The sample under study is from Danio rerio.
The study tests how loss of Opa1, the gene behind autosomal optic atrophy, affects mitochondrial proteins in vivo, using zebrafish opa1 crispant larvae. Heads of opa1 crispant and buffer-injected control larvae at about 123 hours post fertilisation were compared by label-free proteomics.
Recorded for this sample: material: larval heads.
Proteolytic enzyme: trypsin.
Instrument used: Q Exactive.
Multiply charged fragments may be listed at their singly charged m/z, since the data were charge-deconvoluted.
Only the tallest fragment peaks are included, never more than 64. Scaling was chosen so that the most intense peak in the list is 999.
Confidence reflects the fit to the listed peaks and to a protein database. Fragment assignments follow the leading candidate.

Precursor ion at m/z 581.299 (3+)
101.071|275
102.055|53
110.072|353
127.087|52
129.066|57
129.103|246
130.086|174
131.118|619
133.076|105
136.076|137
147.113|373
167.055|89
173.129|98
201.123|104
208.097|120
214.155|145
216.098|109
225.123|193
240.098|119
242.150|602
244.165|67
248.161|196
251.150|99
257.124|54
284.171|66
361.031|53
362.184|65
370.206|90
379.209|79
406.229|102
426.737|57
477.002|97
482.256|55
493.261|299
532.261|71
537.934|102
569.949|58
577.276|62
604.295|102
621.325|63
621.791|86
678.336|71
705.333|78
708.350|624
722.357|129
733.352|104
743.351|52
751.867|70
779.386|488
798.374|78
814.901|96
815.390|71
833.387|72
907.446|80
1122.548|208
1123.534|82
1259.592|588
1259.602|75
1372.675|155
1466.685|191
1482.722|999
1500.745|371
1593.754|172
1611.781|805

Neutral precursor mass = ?
Using (m/z − 1.00728) × 3, the mass is 1740.875 Da.

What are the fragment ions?
y14-H2O at 1482.722 | y15-NH3 at 1611.781 | y7 at 708.350 | b2 at 242.150 | y8 at 779.386 | y1 at 147.113 | y14 at 1500.745 | Imm-H at 110.072 | y5 at 493.261 | Imm-Q at 101.071 | y1-H2O at 129.103 | y11 at 1122.548 | y2 at 248.161 | b2-NH3 at 225.123 | y1-NH3 at 130.086 | y13 at 1372.675 | a2 at 214.155 | int. SQ at 216.098 | y6-NH3 at 604.295 | y4 at 406.229 | int. LH at 251.150 | y15 2+ at 814.901 | b3 at 370.206 | y12-NH3 2+ at 621.791 | y9 at 907.446 | int. QLH at 379.209 | y12 at 1259.602 | y13-NH3 2+ at 678.336 | y6 at 621.325 | b8 2+ at 482.256 | int. QQ at 257.124

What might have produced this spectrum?
1) LQQLHSQQASQSGTTK, probability 99%

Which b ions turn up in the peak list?
b2, b3 and b8.